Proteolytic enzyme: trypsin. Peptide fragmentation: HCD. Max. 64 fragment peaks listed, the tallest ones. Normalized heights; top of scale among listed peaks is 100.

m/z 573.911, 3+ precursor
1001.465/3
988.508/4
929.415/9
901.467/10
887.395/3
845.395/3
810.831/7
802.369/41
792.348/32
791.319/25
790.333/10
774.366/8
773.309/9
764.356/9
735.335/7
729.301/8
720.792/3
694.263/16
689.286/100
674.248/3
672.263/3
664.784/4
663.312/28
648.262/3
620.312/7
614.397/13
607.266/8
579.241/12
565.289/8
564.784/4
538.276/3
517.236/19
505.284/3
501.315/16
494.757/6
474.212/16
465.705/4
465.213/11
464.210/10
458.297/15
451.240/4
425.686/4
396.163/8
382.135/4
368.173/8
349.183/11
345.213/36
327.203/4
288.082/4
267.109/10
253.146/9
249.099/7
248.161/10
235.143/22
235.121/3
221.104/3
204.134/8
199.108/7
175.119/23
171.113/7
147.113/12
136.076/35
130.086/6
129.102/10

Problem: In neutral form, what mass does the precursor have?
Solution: 1718.711 Da, from (m/z − 1.00728) × 3.

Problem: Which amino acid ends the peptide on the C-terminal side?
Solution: Arginine, written R.

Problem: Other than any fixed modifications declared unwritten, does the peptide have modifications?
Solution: Yes, record deamidation on N8.

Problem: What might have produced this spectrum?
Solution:
  VYEDEHPN[Deamidated]DDSSRR, probability 0.99

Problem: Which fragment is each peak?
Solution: immonium Y 136.076, y1 175.119, a2 235.143, y4(2+) 253.146, y6(2+) 368.173, internal DEH 382.135, y7(2+) 425.686, y8-NH3(2+) 465.705, y8(2+) 474.212, y4 505.284, y10(2+) 607.266, y5 620.312, y11(2+) 664.784, y12-NH3(2+) 720.792, y12(2+) 729.301, y6 735.335, b6 773.309, y13(2+) 810.831, y8-H2O 929.415

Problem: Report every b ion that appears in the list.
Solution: b6.

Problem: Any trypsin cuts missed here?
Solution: Yes, 1; the enzyme did not cut after R13.